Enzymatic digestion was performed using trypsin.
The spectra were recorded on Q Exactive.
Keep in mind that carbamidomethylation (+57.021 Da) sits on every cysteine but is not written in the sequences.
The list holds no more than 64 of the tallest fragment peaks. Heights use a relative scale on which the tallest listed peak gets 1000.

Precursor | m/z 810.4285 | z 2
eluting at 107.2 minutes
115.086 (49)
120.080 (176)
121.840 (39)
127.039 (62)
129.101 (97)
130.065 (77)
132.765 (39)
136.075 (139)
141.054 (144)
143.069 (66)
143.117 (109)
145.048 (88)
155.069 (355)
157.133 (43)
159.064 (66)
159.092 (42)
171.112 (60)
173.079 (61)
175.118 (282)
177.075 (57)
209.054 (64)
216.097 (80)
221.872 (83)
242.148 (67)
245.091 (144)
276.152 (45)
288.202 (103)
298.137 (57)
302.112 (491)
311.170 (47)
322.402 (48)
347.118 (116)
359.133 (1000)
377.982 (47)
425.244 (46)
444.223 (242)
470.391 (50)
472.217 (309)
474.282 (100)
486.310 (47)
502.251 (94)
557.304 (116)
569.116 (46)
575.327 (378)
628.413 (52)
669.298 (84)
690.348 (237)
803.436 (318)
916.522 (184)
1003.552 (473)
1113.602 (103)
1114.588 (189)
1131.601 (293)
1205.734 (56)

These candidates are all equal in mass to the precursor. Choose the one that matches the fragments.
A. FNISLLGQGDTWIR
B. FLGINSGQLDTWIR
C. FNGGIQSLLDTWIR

Choose C, FNGGIQSLLDTWIR.

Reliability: near certain, 99%
Interpreted peaks: b4-NH3 at 359.133; b3-NH3 at 302.112; y8 at 1003.552; y4 at 575.327; y6 at 803.436; b5-NH3 at 472.217; y9 at 1131.601; y1 at 175.118; y5 at 690.348; y9-NH3 at 1114.588; y7 at 916.522; immonium F at 120.080; b2-NH3 at 245.091; y9-H2O 2+ at 557.304; internal GI-CO at 143.117; y9-H2O at 1113.602; y2 at 288.202; y3 at 474.282; internal QS at 216.097; internal IQ at 242.148; internal GI at 171.112; immonium W at 159.092